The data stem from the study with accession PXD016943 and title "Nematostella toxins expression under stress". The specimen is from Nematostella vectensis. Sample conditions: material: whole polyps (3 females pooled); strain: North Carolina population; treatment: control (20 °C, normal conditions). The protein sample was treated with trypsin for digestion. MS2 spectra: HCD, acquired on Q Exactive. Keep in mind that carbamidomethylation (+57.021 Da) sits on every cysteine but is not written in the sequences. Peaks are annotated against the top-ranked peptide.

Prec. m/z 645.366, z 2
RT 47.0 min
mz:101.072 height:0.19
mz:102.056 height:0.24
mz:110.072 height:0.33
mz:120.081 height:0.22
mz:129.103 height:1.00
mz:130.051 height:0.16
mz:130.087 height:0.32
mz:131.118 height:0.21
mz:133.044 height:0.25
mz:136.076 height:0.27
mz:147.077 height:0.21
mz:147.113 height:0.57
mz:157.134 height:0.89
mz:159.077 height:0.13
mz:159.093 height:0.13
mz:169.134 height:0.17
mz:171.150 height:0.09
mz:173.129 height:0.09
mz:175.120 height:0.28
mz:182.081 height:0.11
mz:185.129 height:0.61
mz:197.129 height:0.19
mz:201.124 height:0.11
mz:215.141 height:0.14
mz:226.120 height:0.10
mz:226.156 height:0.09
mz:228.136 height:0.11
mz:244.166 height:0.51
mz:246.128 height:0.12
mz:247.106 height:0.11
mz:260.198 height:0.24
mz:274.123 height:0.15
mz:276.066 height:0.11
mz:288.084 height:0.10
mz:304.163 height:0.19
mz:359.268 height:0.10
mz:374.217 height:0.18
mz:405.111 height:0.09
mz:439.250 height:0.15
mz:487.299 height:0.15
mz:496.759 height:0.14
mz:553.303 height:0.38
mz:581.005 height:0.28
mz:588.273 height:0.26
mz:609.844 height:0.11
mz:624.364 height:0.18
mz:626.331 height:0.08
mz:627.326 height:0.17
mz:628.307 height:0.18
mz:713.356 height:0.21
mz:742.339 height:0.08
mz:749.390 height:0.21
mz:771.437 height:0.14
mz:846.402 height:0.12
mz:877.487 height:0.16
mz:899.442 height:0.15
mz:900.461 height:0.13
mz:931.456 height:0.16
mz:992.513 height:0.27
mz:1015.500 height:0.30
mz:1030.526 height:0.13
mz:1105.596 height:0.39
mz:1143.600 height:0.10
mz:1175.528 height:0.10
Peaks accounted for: [(147.113, "y1 +K"), (260.198, "y2 +L"), (359.268, "y3 +V"), (749.390, "y6 +CTE"), (877.487, "y7 +K"), (439.250, "y7^2"), (992.513, "y8 +D"), (496.759, "y8^2"), (1105.596, "y9 +L"), (553.303, "y9^2"), (609.844, "y10^2 +I"), (185.129, "b2 +AI"), (931.456, "b8"), (1030.526, "b9 +V"), (1143.600, "b10 +L"), (129.103, "y1-18"), (130.087, "y1-17"), (157.134, "a2"), (102.056, "imm. E"), (133.044, "imm. C(cam)")]
Best hit: AILDKCTEVLK
How sure: secure
Calculated monoisotopic mass: 1288.7061 Da | Share of listed intensity explained: 46% | Bond coverage: 8 of 10 | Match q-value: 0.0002 | From protein: Uncharacterized protein (NEMVEDRAFT_v1g189485, A7SG65) | Residues: 571-581 | Organism: Nematostella vectensis | Residues whose order the peaks leave open: C6-E8
Further peaks fit a co-eluting peptide: ICDEFHIQAR/2 at m/z 644.81, with y1 175.120, b2 274.123, y3 374.217, y4 487.299, y5 624.364, y8 1015.500, y9 1175.528